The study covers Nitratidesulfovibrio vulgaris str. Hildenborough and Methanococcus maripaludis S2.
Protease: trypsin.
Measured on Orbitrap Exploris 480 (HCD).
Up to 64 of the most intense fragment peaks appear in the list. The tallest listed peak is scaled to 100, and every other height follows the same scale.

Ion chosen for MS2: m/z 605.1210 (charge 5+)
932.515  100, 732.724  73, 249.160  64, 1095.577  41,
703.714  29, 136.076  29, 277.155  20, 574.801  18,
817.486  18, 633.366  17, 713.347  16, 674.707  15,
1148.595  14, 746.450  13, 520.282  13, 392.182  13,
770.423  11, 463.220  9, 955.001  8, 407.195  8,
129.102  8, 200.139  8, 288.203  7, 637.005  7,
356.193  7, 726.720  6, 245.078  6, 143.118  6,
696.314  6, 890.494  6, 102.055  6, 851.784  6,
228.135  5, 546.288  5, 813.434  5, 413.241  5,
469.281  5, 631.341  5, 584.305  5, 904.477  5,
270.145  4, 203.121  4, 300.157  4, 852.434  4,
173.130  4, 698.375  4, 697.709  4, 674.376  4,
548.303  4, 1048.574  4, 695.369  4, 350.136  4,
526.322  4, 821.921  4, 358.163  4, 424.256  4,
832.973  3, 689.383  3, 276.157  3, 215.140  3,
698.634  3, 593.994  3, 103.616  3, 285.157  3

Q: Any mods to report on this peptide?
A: Nope.

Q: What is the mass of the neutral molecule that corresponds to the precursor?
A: The calculation (m/z − 1.00728) × 5 returns 3020.569 Da.

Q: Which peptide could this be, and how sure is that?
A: AGINIDEISSLEDFKKIPFTEKEELR
Estimated confidence: 99%

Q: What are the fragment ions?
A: y18 3+ (732.724); b11-H2O (1095.577); y17 3+ (703.714); y9 2+ (574.801); b7 (713.347); y16 3+ (674.707); y9 (1148.595); y19 3+ (770.423); y15 2+ (955.001); internal IN-CO (200.139); y2 (288.203); y15 3+ (637.005); b4 (356.193); internal DE (245.078); b7-NH3 (696.314); y14 2+ (890.494); Imm-E (102.055); y21 3+ (851.784); internal IN (228.135); y4 (546.288); y20 3+ (813.434); b5 (469.281); y10 2+ (631.341); b6 (584.305); y7 (904.477); y5 (674.376); internal IDE (358.163); y13 2+ (832.973); y14 3+ (593.994); internal GIN (285.157)
Probable co-eluting peptide: IYDALILMEK, 2+, precursor 604.84. Ions: y2 (276.157); b2 (277.155); b3 (392.182); y3 (407.195); b4 (463.220); y4 (520.282); y5 (633.366); b6 (689.383); y6 (746.450); y7 (817.486); y8 (932.515)